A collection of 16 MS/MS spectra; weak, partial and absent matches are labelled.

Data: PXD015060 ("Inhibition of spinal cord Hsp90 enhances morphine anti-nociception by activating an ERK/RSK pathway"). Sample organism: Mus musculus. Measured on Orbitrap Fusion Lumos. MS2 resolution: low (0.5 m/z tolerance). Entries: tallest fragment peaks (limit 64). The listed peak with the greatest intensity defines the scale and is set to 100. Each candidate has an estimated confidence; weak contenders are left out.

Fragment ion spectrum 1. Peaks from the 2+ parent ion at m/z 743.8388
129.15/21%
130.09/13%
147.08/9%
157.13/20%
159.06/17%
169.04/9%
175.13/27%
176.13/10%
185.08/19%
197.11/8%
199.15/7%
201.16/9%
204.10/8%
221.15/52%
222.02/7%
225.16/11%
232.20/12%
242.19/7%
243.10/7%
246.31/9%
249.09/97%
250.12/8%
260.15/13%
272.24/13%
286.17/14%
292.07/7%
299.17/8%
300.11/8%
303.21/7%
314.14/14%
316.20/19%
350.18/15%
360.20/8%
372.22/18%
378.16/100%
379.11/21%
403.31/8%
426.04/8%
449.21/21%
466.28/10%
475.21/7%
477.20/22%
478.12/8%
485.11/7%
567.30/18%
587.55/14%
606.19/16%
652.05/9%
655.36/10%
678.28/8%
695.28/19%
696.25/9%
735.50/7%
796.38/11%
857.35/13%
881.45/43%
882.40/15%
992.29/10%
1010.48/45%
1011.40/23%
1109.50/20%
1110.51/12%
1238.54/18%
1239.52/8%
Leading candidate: [Gln->pyro-Glu]-QHEVEWQTYQR
Match probability: 0.99
Next best: none found
Calculated mass: 1485.6637 Da; Error: -0.4 ppm; Intensity explained: 65%
Ion assignments:
157.13 → y(1)-H2O
159.06 → imm. W
175.13 → y(1)
221.15 → a(2)
249.09 → b(2)
286.17 → y(2)-NH3
303.21 → y(2)
350.18 → a(3)
360.20 → b(3)-H2O
378.16 → b(3)
379.11 → b(3) isotope
449.21 → a(4) or y(3)-NH3
466.28 → y(3)
477.20 → b(4)
478.12 → b(4) isotope
567.30 → y(4)
606.19 → b(5)
678.28 → y(5)-NH3
695.28 → y(5)
696.25 → y(5) isotope
881.45 → y(6)
882.40 → y(6) isotope
1010.48 → y(7)
1011.40 → y(7) isotope
1109.50 → y(8)
1110.51 → y(8) isotope
1238.54 → y(9)
1239.52 → y(9) isotope

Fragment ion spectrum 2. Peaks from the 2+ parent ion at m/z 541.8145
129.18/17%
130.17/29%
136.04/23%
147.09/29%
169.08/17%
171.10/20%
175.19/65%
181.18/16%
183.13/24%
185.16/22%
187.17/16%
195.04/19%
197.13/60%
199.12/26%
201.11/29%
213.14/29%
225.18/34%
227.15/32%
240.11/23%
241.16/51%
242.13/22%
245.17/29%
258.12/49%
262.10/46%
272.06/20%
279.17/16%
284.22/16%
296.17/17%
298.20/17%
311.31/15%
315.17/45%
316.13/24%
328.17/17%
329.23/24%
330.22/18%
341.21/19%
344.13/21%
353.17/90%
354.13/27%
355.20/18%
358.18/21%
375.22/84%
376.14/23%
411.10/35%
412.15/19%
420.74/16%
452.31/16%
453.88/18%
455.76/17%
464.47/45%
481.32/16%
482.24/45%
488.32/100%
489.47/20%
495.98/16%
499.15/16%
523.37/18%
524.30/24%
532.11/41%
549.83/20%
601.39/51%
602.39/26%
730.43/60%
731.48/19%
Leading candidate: [Gln->pyro-Glu]-QIQELIISR
Match probability: 0.99
Next best: none found
Calculated mass: 1081.6132 Da; Error: +1.2 ppm; Intensity explained: 41%
Ion assignments:
175.19 → y(1)
197.13 → a(2)
225.18 → b(2)
262.10 → y(2)
353.17 → b(3)
354.13 → b(3) isotope
358.18 → y(3)-NH3
375.22 → y(3)
376.14 → y(3) isotope
482.24 → b(4)
488.32 → y(4)
489.47 → y(4) isotope
601.39 → y(5)
602.39 → y(5) isotope
730.43 → y(6)
731.48 → y(6) isotope

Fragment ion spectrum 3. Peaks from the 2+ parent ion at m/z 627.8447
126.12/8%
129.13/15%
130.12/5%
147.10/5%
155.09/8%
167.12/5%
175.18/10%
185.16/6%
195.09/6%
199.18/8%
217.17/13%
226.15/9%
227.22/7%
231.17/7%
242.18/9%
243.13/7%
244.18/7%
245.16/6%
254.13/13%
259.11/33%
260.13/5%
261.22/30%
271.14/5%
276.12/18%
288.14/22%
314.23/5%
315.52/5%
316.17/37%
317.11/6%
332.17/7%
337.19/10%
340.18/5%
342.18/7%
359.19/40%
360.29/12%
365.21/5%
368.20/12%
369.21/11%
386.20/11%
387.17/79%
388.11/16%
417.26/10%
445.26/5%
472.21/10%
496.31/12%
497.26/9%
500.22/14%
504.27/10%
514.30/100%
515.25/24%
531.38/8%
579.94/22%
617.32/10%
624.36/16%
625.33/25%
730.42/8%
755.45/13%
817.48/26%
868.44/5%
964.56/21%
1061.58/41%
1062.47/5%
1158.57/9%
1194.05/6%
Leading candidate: [Ammonia-loss]-QFGALLQPGVNK
Match probability: 0.99
Next best: none found
Calculated mass: 1253.6768 Da; Error: -1.6 ppm; Intensity explained: 57%
Ion assignments:
129.13 → y(1)-H2O
147.10 → y(1)
231.17 → a(2)
242.18 → b(2)-NH3
244.18 → y(2)-NH3
259.11 → b(2)
261.22 → y(2)
288.14 → a(3)
316.17 → b(3)
342.18 → y(3)-H2O
359.19 → a(4)
387.17 → b(4)
388.11 → b(4) isotope
417.26 → y(4)
472.21 → a(5)
496.31 → y(5)-H2O
500.22 → b(5)
514.30 → y(5)
515.25 → y(5) isotope
624.36 → y(6)-H2O
625.33 → y(6)-NH3
755.45 → y(7)
868.44 → y(8)

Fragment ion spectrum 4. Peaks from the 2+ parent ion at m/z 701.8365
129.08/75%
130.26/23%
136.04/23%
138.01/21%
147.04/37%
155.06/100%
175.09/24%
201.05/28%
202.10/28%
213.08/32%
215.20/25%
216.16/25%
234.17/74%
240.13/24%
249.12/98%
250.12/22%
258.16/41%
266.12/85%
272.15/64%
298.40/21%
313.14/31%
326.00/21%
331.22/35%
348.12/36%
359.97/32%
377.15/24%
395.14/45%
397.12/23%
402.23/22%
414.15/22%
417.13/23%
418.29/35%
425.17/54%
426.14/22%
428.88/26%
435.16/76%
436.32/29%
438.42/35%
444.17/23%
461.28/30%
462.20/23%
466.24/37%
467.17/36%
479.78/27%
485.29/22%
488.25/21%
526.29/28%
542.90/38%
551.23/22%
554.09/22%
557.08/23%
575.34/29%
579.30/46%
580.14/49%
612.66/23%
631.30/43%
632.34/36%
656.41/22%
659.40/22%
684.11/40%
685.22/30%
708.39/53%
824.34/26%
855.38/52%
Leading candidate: HQEALEM[Oxidation]ISNSK
Match probability: 0.99
Next best: none found
Calculated mass: 1401.6558 Da; Error: +1.9 ppm; Intensity explained: 37%
Ion assignments:
129.08 → y(1)-H2O
147.04 → y(1)
216.16 → y(2)-H2O
234.17 → y(2)
249.12 → b(2)-NH3
266.12 → b(2)
348.12 → y(3)
377.15 → b(3)-H2O
395.14 → b(3)
435.16 → y(4)
436.32 → y(4) isotope
466.24 → b(4)
551.23 → a(5)
579.30 → b(5)
708.39 → b(6)
824.34 → y(7)
855.38 → b(7)

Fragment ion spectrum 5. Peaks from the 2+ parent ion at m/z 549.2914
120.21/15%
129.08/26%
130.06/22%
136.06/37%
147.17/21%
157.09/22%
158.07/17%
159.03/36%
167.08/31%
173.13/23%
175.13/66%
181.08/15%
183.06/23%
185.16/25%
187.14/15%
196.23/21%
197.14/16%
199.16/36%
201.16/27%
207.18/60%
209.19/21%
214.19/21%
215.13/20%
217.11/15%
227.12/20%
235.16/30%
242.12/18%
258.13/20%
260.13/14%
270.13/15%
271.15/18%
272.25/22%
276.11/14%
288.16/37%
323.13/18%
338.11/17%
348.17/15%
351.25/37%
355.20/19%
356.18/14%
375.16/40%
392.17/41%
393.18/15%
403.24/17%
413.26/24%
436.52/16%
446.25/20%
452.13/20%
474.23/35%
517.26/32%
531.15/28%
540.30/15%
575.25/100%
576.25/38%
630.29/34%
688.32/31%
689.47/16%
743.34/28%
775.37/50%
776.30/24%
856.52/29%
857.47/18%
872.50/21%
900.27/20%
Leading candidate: [Ammonia-loss]-QNPSITWIR
Match probability: 0.99
Next best: none found
Calculated mass: 1096.5665 Da; Error: +1.6 ppm; Intensity explained: 32%
Ion assignments:
157.09 → y(1)-H2O
159.03 → imm. W
175.13 → y(1)
270.13 → y(2)-H2O
271.15 → y(2)-NH3
288.16 → y(2)
323.13 → b(3)
474.23 → y(3)
540.30 → p-H2O++
575.25 → y(4)
576.25 → y(4) isotope
688.32 → y(5)
689.47 → y(5) isotope
775.37 → y(6)
776.30 → y(6) isotope
872.50 → y(7)

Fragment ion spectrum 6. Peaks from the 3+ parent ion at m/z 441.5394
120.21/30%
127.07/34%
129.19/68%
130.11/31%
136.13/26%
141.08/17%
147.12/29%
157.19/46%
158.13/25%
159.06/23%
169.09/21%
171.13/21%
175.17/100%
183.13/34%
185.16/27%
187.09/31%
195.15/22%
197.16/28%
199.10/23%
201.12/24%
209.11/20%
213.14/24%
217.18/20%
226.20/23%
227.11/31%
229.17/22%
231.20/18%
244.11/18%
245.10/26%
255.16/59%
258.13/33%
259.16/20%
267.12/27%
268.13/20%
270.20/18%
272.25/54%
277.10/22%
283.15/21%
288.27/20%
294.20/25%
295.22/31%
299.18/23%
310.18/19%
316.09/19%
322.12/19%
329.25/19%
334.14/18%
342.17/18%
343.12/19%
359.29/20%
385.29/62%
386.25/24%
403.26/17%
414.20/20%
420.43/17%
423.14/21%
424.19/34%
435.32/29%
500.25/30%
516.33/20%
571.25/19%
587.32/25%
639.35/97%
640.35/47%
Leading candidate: EM[Oxidation]GEAFAADIPR
Match probability: 0.99
Next best: none found
Calculated mass: 1321.5973 Da; Error: -0.7 ppm; Intensity explained: 22%
Ion assignments:
120.21 → imm. F
157.19 → y(1)-H2O
175.17 → y(1)
272.25 → y(2)
277.10 → b(2)
316.09 → b(3)-H2O
334.14 → b(3)
385.29 → y(3)
500.25 → y(4)
571.25 → y(5)

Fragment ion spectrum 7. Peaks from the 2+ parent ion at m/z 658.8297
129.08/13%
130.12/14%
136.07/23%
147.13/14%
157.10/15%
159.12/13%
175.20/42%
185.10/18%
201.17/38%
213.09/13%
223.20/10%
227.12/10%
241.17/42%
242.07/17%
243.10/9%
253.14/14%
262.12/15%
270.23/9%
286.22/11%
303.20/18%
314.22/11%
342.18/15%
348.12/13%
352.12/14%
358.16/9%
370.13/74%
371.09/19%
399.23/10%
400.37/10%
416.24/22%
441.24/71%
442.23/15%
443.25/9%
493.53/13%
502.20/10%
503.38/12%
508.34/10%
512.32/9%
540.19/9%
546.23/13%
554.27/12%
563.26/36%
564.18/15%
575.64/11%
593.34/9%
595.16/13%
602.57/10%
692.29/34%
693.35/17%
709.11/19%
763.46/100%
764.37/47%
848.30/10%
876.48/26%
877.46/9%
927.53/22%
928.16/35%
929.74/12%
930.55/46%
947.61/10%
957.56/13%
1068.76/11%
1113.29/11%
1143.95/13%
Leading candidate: [Ammonia-loss]-QEEALAEFLQR
Match probability: 0.99
Next best: none found
Calculated mass: 1315.6408 Da; Error: +3.0 ppm; Intensity explained: 57%
Ion assignments:
157.10 → y(1)-H2O
175.20 → y(1)
213.09 → a(2)
241.17 → b(2)
303.20 → y(2)
342.18 → a(3)
352.12 → b(3)-H2O
370.13 → b(3)
371.09 → b(3) isotope
399.23 → y(3)-NH3
416.24 → y(3)
441.24 → b(4)
442.23 → b(4) isotope
554.27 → b(5)
563.26 → y(4)
564.18 → y(4) isotope
692.29 → y(5)
693.35 → y(5) isotope
763.46 → y(6)
764.37 → y(6) isotope
876.48 → y(7)
877.46 → y(7) isotope
930.55 → y(8)-NH3
947.61 → y(8)

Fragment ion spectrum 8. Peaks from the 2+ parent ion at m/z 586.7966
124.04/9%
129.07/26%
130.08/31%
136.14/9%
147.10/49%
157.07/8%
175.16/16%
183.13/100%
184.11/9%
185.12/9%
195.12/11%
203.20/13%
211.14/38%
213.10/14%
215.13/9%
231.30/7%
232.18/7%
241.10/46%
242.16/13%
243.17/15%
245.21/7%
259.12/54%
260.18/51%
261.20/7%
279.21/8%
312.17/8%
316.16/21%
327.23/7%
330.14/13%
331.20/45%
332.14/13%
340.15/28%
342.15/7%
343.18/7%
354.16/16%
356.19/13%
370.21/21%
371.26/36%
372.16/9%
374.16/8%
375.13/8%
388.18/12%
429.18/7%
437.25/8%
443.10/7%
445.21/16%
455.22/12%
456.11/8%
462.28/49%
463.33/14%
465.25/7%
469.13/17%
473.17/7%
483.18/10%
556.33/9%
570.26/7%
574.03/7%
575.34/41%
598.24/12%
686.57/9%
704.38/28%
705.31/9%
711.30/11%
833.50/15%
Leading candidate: [Ammonia-loss]-QVEEEIMALK
Match probability: 0.99
Next best: none found
Calculated mass: 1171.5795 Da; Error: -0.7 ppm; Intensity explained: 48%
Ion assignments:
129.07 → y(1)-H2O
130.08 → y(1)-NH3
147.10 → y(1)
183.13 → a(2)
211.14 → b(2)
243.17 → y(2)-NH3
312.17 → a(3)
331.20 → y(3)
340.15 → b(3)
445.21 → y(4)-NH3
462.28 → y(4)
463.33 → y(4) isotope
469.13 → b(4)
570.26 → a(5)
575.34 → y(5)
598.24 → b(5)
704.38 → y(6)
705.31 → y(6) isotope
711.30 → b(6)
833.50 → y(7)

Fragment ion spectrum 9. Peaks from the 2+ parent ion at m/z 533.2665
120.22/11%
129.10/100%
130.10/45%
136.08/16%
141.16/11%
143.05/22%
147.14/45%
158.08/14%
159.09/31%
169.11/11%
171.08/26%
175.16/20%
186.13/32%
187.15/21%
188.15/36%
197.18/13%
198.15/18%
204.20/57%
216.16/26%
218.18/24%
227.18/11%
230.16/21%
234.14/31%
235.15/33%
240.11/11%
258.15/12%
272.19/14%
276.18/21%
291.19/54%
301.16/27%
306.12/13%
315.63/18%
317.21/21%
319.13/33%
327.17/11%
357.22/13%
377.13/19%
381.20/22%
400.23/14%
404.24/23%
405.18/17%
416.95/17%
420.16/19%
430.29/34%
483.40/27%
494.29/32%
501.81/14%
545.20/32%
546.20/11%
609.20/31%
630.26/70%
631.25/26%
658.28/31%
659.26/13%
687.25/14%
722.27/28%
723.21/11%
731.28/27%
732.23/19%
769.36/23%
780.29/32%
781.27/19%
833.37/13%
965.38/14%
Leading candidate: NTQLDLM[Oxidation]SK
Match probability: 0.99
Next best: none found
Calculated mass: 1064.5172 Da; Error: +1.2 ppm; Intensity explained: 26%
Ion assignments:
129.10 → y(1)-H2O
147.14 → y(1)
188.15 → a(2)
198.15 → b(2)-H2O
216.16 → b(2) or y(2)-H2O
234.14 → y(2)
327.17 → b(3)-NH3
381.20 → y(3)
494.29 → y(4)
609.20 → y(5)
722.27 → y(6)
723.21 → y(6) isotope
833.37 → y(7)-NH3

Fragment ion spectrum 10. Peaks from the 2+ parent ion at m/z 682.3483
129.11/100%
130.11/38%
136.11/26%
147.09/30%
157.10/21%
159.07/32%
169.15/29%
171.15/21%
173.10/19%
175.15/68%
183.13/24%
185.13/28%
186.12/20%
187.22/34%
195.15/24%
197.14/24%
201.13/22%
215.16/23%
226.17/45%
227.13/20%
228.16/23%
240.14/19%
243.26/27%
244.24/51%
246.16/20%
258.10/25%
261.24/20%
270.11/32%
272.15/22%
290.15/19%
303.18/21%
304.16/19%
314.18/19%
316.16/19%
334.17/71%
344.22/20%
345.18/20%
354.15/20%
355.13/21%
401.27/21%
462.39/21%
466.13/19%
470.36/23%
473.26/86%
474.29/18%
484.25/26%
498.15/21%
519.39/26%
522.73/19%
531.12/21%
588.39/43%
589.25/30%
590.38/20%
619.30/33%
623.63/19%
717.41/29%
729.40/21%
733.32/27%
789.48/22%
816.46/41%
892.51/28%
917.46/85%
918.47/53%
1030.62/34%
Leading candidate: DAM[Oxidation]ITVEDGIRK
Match probability: 0.99
Next best: none found
Calculated mass: 1362.6813 Da; Error: +0.5 ppm; Intensity explained: 38%
Ion assignments:
129.11 → y(1)-H2O
147.09 → y(1)
159.07 → a(2)
169.15 → b(2)-H2O
187.22 → b(2)
303.18 → y(2)
316.16 → b(3)-H2O
334.17 → b(3)
473.26 → y(4)
474.29 → y(4) isotope
588.39 → y(5)
717.41 → y(6)
816.46 → y(7)
917.46 → y(8)
918.47 → y(8) isotope
1030.62 → y(9)

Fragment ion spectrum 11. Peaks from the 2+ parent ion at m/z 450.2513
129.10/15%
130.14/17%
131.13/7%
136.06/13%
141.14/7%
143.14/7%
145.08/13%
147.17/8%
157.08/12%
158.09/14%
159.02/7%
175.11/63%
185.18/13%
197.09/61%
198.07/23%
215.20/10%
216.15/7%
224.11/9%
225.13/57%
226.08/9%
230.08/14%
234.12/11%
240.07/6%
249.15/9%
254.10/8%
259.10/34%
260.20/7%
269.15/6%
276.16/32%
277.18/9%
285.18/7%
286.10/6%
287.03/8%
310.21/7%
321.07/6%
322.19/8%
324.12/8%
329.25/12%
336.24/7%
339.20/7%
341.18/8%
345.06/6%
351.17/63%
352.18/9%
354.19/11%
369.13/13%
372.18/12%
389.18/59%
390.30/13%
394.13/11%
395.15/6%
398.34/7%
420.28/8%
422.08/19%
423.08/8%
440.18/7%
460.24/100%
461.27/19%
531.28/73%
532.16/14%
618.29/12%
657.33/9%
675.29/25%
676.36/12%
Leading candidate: [Gln->pyro-Glu]-QLGSAALTR
Match probability: 0.99
Next best: none found
Calculated mass: 898.4872 Da; Error: +0.9 ppm; Intensity explained: 67%
Ion assignments:
157.08 → y(1)-H2O
158.09 → y(1)-NH3
175.11 → y(1)
197.09 → a(2)
225.13 → b(2)
254.10 → a(3)
259.10 → y(2)-NH3
276.16 → y(2)
341.18 → a(4)
351.17 → b(4)-H2O
352.18 → b(4)-H2O isotope
369.13 → b(4)
372.18 → y(3)-NH3
389.18 → y(3)
390.30 → y(3) isotope
422.08 → b(5)-H2O
440.18 → b(5)
460.24 → y(4)
461.27 → y(4) isotope
531.28 → y(5)
532.16 → y(5) isotope
618.29 → y(6)
657.33 → y(7)-H2O
675.29 → y(7)
676.36 → y(7) isotope

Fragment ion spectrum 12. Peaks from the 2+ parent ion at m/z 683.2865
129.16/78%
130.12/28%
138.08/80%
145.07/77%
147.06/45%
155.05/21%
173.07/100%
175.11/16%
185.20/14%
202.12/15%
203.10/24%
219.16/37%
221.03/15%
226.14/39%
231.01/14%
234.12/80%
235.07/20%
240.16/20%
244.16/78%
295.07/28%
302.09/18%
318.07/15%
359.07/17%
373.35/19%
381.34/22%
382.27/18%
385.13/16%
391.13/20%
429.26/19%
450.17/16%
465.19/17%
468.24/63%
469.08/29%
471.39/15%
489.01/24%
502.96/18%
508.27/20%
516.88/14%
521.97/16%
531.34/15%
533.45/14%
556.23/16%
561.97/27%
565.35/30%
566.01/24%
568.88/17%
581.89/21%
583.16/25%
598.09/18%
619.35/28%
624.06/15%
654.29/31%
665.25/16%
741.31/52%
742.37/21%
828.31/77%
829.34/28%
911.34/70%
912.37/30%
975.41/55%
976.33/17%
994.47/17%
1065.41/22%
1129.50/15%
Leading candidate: TAAM[Oxidation]M[Oxidation]SSADSFSK
Match probability: 0.99
Next best: none found
Calculated mass: 1364.5588 Da; Error: -0.3 ppm; Intensity explained: 49%
Ion assignments:
129.16 → y(1)-H2O
145.07 → a(2)
147.06 → y(1)
155.05 → b(2)-H2O
173.07 → b(2)
226.14 → b(3)-H2O
234.12 → y(2)
244.16 → b(3)
391.13 → b(4)
450.17 → y(4)-H2O
468.24 → y(4)
561.97 → y(10)++
583.16 → y(5)
654.29 → y(6)
741.31 → y(7)
742.37 → y(7) isotope
828.31 → y(8)
829.34 → y(8) isotope
975.41 → y(9)
976.33 → y(9) isotope

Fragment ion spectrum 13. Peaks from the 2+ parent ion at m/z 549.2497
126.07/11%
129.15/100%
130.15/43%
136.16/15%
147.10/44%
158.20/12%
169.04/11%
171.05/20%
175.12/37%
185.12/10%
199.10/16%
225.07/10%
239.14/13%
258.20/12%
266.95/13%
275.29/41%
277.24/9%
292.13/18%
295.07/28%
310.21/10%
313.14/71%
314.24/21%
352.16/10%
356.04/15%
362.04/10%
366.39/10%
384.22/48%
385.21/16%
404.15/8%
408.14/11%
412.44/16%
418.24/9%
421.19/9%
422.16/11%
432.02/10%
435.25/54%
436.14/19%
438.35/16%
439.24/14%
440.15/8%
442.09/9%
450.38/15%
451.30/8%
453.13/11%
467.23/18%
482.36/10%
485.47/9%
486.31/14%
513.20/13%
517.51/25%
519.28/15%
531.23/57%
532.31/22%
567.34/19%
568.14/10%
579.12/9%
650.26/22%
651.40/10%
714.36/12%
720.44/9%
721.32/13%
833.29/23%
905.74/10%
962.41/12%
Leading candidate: [Ammonia-loss]-QSNAM[Oxidation]EYKK
Match probability: 0.99
Next best: none found
Calculated mass: 1096.4859 Da; Error: -1.0 ppm; Intensity explained: 46%
Ion assignments:
129.15 → y(1)-H2O
136.16 → imm. Y
147.10 → y(1)
171.05 → a(2)
199.10 → b(2)
258.20 → y(2)-NH3
275.29 → y(2)
295.07 → b(3)-H2O
313.14 → b(3)
384.22 → b(4)
385.21 → b(4) isotope
438.35 → y(3)
450.38 → y(7)++
513.20 → b(5)-H2O
531.23 → b(5)
532.31 → b(5) isotope
567.34 → y(4)
714.36 → y(5)

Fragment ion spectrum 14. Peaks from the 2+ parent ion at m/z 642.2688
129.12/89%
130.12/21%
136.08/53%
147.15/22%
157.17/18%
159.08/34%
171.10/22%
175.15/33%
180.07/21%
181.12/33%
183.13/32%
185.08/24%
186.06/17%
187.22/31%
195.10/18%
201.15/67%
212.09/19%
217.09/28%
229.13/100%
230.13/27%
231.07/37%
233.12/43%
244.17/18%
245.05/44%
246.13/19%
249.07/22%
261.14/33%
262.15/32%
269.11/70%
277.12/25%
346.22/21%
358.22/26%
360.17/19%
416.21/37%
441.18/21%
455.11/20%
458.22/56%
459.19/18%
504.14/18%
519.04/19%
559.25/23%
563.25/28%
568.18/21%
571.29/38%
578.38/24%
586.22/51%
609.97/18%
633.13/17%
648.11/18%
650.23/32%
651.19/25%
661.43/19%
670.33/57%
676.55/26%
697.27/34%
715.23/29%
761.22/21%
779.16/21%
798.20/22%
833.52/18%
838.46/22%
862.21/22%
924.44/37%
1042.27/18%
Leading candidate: IDEFESM[Oxidation]M[Oxidation]HL
Match probability: 0.99
Next best: none found
Calculated mass: 1282.5210 Da; Error: +1.6 ppm; Intensity explained: 22%
Ion assignments:
201.15 → a(2)
229.13 → b(2)
269.11 → y(2)
358.22 → b(3)
416.21 → y(3)
563.25 → y(4)
586.22 → y(9)++
633.13 → p-H2O++
650.23 → y(5)

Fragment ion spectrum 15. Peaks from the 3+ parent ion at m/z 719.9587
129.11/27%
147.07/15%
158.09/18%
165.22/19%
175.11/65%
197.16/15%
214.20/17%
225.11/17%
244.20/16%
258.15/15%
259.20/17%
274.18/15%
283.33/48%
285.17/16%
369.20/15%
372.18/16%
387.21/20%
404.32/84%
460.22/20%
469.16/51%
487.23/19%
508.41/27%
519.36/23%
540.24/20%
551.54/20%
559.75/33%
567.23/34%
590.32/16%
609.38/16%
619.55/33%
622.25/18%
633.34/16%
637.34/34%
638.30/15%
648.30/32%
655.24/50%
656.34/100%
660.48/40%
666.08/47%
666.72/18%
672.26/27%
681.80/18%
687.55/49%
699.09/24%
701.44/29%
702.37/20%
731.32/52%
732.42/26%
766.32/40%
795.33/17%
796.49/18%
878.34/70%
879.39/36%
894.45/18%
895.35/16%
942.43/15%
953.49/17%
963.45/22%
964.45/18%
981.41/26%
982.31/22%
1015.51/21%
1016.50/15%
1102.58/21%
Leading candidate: RGS[Phospho]GEPAEQSHFM[Oxidation]EDGTAR
Match probability: 0.80
Next best: RGSGEPAEQS[Phospho]HFM[Oxidation]EDGTAR (prob. 0.20)
The fragments leave the site open.
Ion assignments (top candidate):
129.11 → a(1)
158.09 → y(1)-NH3
175.11 → y(1)
197.16 → b(2)-NH3
214.20 → b(2)
387.21 → y(4)-NH3
404.32 → y(4)
469.16 → b(5)-H3PO4
519.36 → y(5)
540.24 → b(10)++ or y(9)++
559.75 → b(11)-H3PO4++
567.23 → b(5)
633.34 → b(12)-H3PO4++
637.34 → b(7)-H3PO4
638.30 → b(7)-H3PO4 isotope
648.30 → y(6)
687.55 → p-H3PO4+++
766.32 → b(8)-H3PO4
795.33 → y(7)
796.49 → y(14)++
894.45 → b(9)-H3PO4
942.43 → y(8)
981.41 → b(10)-H3PO4

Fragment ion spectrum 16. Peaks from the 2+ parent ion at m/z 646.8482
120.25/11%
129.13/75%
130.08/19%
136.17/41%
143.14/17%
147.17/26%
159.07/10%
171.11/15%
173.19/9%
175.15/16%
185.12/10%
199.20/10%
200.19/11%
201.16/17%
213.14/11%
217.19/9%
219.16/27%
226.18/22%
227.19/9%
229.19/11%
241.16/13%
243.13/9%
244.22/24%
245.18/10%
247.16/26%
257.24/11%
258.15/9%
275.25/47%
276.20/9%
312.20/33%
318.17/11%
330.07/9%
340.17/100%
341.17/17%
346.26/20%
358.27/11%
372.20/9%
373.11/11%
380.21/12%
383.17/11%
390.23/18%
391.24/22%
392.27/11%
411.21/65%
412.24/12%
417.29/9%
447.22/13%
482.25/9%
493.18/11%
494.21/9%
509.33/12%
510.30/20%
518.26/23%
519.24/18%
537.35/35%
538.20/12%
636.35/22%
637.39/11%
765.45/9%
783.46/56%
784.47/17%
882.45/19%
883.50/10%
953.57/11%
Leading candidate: [Ammonia-loss]-QEVAVFVFDKK
Match probability: 0.99
Next best: none found
Calculated mass: 1291.6812 Da; Error: +0.5 ppm; Intensity explained: 54%
Ion assignments:
120.25 → imm. F
129.13 → y(1)-H2O
147.17 → y(1)
213.14 → a(2)
241.16 → b(2)
257.24 → y(2)-H2O
275.25 → y(2)
312.20 → a(3)
340.17 → b(3)
372.20 → y(3)-H2O
383.17 → a(4)
390.23 → y(3)
411.21 → b(4)
412.24 → b(4) isotope
510.30 → b(5)
537.35 → y(4)
538.20 → y(4) isotope
636.35 → y(5)
637.39 → y(5) isotope
765.45 → y(6)-H2O
783.46 → y(6)
784.47 → y(6) isotope
882.45 → y(7)
883.50 → y(7) isotope
953.57 → y(8)